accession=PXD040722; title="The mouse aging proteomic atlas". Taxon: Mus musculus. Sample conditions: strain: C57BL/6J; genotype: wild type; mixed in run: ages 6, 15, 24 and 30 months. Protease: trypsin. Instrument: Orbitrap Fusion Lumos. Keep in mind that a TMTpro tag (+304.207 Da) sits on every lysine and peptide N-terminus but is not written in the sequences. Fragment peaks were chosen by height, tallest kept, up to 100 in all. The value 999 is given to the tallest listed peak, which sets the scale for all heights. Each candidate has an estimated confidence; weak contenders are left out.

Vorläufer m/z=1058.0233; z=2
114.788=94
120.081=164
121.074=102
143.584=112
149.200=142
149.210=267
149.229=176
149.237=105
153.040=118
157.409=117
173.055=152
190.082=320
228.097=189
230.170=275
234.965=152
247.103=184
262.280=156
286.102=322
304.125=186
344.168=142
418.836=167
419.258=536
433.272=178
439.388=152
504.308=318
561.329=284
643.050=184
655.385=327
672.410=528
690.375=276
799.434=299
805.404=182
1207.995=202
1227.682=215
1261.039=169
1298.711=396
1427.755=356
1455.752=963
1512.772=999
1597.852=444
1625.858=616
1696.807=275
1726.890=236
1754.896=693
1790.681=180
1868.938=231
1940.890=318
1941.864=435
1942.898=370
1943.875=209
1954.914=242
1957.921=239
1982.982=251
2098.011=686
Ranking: {"NPRPPSSQSAEGLEGGGGN": "very high"}
Modifications: only the fixed ones | Elemental formula: C80[13C]7H140N26[15N]2O33 | Calculated monoisotopic mass: 2114.0313 Da | Mass error: +0.3 ppm | Explained intensity: 43% | Backbone bonds with an ion: 10 of 18 | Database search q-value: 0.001 | Protein: Polycystin-2 (Pkd2, O35245) | Protein's organism: Mus musculus | Precursor neutral mass: 2114.032 Da | Cleavage: one end was not made by the enzyme | Order taken from the database: P2-R3, P4-E11
Interpreted peaks: 1512.772 b12 | 1455.752 b11 | 1754.896 b14 | 1625.858 b13 | 419.258 b1 | 672.410 b3 | 1597.852 a13 | 1427.755 a11 | 655.385 b3-NH3 | 190.082 y2 | 1982.982 b18 | 1868.938 b16 | 304.125 y4 | 247.103 y3 | 173.055 y2-NH3